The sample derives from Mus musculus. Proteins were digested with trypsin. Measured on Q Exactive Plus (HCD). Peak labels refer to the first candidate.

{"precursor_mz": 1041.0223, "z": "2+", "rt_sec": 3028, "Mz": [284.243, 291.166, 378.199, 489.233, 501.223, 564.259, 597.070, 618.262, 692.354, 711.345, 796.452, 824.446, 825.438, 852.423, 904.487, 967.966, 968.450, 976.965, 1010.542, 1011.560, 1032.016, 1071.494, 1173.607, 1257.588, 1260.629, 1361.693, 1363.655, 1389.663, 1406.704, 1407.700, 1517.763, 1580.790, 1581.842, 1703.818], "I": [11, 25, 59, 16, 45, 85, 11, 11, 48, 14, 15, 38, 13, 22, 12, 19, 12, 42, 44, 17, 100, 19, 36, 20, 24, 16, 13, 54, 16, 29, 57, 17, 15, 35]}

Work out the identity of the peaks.
291.166: y3 +SGK
378.199: y4 +S
564.259: y6 +GE
692.354: y7 +K
1071.494: y10 +YSE
1257.588: y12 +SV
1580.790: y15 +PLI
904.487: y17(2+) +AR
501.223: b4
824.446: b7 +PLI
1010.542: b9 +SV
1173.607: b10 +Y
1260.629: b11 +S
1389.663: b12 +E
1517.763: b13 +K
1703.818: b15 +GE
852.423: b15(2+)
967.966: b18(2+) +SSG
489.233: y5-18
796.452: a7
1361.693: a12
1032.016: precursor-18(2+)

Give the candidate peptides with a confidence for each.
(ac)-AC(cam)ARPLISVYSEKGESSGK (confidence 99%)

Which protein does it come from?
Large ribosomal subunit protein uL4 (Rpl4, Q9D8E6), residues 2 to 20.

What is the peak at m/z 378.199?
It is y4 at m/z 378.199: the last 4 residues (SSGK), charge 1+.